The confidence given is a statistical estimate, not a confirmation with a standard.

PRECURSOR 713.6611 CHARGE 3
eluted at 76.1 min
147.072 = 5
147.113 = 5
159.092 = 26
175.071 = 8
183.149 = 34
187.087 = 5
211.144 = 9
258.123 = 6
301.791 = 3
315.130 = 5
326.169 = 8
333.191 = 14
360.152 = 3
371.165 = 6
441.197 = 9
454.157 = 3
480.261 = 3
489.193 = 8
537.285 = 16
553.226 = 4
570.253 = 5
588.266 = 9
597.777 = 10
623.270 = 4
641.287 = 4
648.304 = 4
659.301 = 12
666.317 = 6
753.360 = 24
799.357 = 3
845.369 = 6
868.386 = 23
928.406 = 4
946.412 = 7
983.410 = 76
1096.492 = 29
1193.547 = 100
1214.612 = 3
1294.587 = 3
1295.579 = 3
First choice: SSGQEVAWTPIDN(deam)SEGFWK
Confidence: very high
Also possible: none found
Mods: deamidation on N13 | Formula: C96H135N23O33 | Cleavages seen: 16 of 18 | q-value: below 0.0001 | Source protein: Peptidase A1 domain-containing protein (SMACR_07843, A0A8S8ZLD4) | Protein positions: 293-311 | Protein's organism: Sordaria macrospora | Neutral mass: 2137.961 Da | Order taken from the database: G3-Q4
Identified fragments:
- y1, 147.113
- immonium W, 159.092
- b2, 175.071
- int(PI-CO), 183.149
- int(PI), 211.144
- int(AW), 258.123
- int(GQE), 315.130
- int(PID), 326.169
- y2, 333.191
- b4, 360.152
- int(PIDN(deam)), 441.197
- y3, 480.261
- b5, 489.193
- y4, 537.285
- b6-H2O, 570.253
- b6, 588.266
- b7-H2O, 641.287
- y5-H2O, 648.304
- b7, 659.301
- y5, 666.317
- y6, 753.360
- b8, 845.369
- y7, 868.386
- b9-H2O, 928.406
- b9, 946.412
- y8, 983.410
- y9, 1096.492
- y10, 1193.547
- y11, 1294.587

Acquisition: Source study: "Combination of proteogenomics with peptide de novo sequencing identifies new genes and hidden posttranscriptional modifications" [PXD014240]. Organism: Sordaria macrospora. Recorded for this sample: strain: R19027 (wild type); genotype: wild type; genome: PRJNA391581; material: mycelium; time: 7 days; medium: BMM liquid medium; method: trypsin digestion, pH 8. Proteins were cut into peptides with trypsin.